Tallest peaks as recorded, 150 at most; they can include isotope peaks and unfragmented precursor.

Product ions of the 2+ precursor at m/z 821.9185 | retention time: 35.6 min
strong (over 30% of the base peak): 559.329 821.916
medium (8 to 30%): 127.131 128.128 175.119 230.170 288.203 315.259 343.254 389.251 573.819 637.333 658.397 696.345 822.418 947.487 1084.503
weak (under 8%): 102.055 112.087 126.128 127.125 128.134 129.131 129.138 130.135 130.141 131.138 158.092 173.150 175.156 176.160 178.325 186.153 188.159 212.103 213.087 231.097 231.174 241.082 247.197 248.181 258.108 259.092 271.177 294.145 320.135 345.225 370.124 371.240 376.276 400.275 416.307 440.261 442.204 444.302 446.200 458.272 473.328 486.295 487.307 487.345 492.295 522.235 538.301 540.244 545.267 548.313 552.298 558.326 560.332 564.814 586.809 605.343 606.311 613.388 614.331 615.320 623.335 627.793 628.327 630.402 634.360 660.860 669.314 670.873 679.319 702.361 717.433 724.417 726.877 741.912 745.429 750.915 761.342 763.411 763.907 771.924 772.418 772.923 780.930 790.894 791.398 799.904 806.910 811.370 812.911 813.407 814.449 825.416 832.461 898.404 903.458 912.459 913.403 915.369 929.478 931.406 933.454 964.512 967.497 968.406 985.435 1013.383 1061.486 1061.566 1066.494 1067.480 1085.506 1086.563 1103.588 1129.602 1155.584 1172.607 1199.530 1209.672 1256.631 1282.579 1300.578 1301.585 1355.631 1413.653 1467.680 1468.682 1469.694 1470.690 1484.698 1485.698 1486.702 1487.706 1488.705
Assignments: {"175.119": "y1 +R", "288.203": "y2 +I", "389.251": "y3 +T", "540.244": "y4 +C(+47.98)", "696.345": "y5 +R", "811.370": "y6 +D", "898.404": "y7 +S", "985.435": "y8 +S", "1084.503": "y9 +V", "1199.530": "y10 +D", "1300.578": "y11 +T", "343.254": "b1 +(+229.16)-I", "444.302": "b2 +T", "559.329": "b3 +D", "658.397": "b4 +V", "745.429": "b5 +S", "832.461": "b6 +S", "947.487": "b7 +D", "1103.588": "b8 +R", "552.298": "b8++", "627.793": "b9++ +C(+47.98)", "1355.631": "b10 +T", "158.092": "y1-NH3", "271.177": "y2-NH3", "371.240": "y3-H2O", "522.235": "y4-H2O", "679.319": "y5-NH3", "968.406": "y8-NH3", "1066.494": "y9-H2O", "1067.480": "y9-NH3", "1282.579": "y11-H2O", "814.449": "b6-H2O", "929.478": "b7-H2O", "1086.563": "b8-NH3", "669.314": "b10-H2O++", "315.259": "a1", "416.307": "a2", "630.402": "a4", "717.433": "a5", "812.911": "precursor-H2O++", "821.916": "precursor++", "446.200": "internal SSDR", "112.087": "Imm-R-NH3", "230.170": "intact tag", "126.128": "reporter ion", "127.125": "reporter ion", "127.131": "reporter ion", "128.128": "reporter ion", "128.134": "reporter ion", "129.131": "reporter ion", "129.138": "reporter ion", "130.135": "reporter ion", "130.141": "reporter ion", "131.138": "reporter ion", "231.174": "intact tag isotope", "560.332": "b3 isotope", "813.407": "precursor-H2O++ isotope", "822.418": "precursor++ isotope", "1085.506": "y9 isotope", "1301.585": "y11 isotope"}
Proposed sequence: (+229.16)-ITDVSSDRC(+47.98)TIR
Confidence in the match: high, 90%
Not ruled out: n/a
Modified residues: a TMT 6/10/11-plex tag on the N-terminus and trioxidation on C9
Formula: C62[13C]4H116N19[15N]O26S
Precursor mass error: +1.8 ppm
Cleavages seen: 11 of 11
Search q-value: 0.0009
Source protein: Titin (Ttn, A2ASS6)
Protein's organism: Mus musculus
Order not shown by the fragments: none

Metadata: This one is from Mus musculus. Sample details: strain: C57BL/6J; material: quadriceps muscle; extract: TiO2 phosphopeptide enrichment (acetyl-lysine flow-through); sex: male; mixed groups: young, aged, aged + Corylin, pooled reference. Cleaved with trypsin. Tandem mass spectra were obtained on Orbitrap Fusion Lumos.